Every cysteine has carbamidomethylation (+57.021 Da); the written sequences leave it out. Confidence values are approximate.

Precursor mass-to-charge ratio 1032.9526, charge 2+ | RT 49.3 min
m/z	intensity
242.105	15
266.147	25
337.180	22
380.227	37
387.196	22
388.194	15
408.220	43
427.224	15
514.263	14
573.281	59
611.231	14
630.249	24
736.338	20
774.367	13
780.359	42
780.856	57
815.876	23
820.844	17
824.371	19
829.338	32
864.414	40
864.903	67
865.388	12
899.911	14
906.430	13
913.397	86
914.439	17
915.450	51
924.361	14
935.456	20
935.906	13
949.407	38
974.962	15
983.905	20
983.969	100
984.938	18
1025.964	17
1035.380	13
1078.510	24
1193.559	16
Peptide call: APAPAPAES(+79.97)GESLAYWPDR
Match confidence: very likely
Competing matches: APAPAPAESGES(+79.97)LAYWPDR - long shot
The site of the modification is ambiguous.
Modified residues: phosphorylation on S9 | Chemical formula: C89H130N23O32P | Calculated monoisotopic mass: 2063.8990 Da | Precursor mass error: -4.0 ppm | Backbone bonds with an ion: 7 of 18 | Protein match: Protein FAM83F (FAM83F, Q8NEG4) | Protein's organism: Homo sapiens
Ions assigned (first sequence):
266.147	int PAP
337.180	b4
380.227	a5
387.196	y3
408.220	b5
573.281	y4
736.338	y5
774.367	b9-H3PO4
780.359	y14-H3PO4 2+
780.856	y14-H3PO4 2+ isotope
815.876	y15-H3PO4 2+
820.844	y14-NH3 2+
829.338	y14 2+
864.414	y16-H3PO4 2+
899.911	y17-H3PO4 2+
913.397	y16 2+
983.969	prec-H3PO4 2+
1193.559	y10

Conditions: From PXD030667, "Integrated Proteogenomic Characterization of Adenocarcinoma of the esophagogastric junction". Organism of origin: Homo sapiens. Proteins were subjected to digestion with trypsin. Data acquired on autoflex.